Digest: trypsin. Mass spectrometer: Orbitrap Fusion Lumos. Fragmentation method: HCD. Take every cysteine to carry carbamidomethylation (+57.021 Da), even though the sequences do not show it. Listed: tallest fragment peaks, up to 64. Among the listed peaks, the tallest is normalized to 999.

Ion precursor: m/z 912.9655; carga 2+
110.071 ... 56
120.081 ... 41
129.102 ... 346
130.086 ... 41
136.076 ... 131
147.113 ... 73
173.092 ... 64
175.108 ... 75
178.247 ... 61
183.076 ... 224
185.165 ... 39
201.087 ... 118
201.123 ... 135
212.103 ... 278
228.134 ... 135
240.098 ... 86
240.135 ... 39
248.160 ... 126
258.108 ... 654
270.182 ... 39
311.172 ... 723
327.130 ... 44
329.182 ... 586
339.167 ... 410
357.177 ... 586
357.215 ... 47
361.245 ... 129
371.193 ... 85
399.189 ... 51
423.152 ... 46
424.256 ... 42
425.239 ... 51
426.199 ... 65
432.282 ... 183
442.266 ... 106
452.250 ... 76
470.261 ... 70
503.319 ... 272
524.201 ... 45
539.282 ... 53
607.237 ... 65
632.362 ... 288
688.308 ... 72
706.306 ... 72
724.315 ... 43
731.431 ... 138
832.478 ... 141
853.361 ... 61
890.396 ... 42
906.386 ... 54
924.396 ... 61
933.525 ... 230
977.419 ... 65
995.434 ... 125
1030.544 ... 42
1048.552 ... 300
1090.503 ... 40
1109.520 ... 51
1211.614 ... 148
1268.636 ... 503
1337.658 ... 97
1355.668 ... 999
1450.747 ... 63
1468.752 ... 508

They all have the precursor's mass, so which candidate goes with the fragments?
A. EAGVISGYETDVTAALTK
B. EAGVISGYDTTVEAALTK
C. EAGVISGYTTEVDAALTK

EAGVISGYDTTVEAALTK, choice B. The b and y ion matches total 14 for A, 18 for B and 14 for C.

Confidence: 99%
Peak labels:
mz,ion
147.113,y1
248.160,y2
361.245,y3
432.282,y4
503.319,y5
632.362,y6
731.431,y7
832.478,y8
933.525,y9
1048.552,y10
1211.614,y11
1268.636,y12
1355.668,y13
1468.752,y14
201.087,b2
258.108,b3
357.177,b4
470.261,b5
129.102,y1-H2O
130.086,y1-NH3
1030.544,y10-H2O
1337.658,y13-H2O
1450.747,y14-H2O
183.076,b2-H2O
240.098,b3-H2O
339.167,b4-H2O
452.250,b5-H2O
539.282,b6-H2O
173.092,a2
329.182,a4
442.266,a5
201.123,internal IS
228.134,internal AGV
270.182,internal GVI
357.215,internal GVIS
371.193,internal VEAA
423.152,internal SGYD
136.076,immonium Y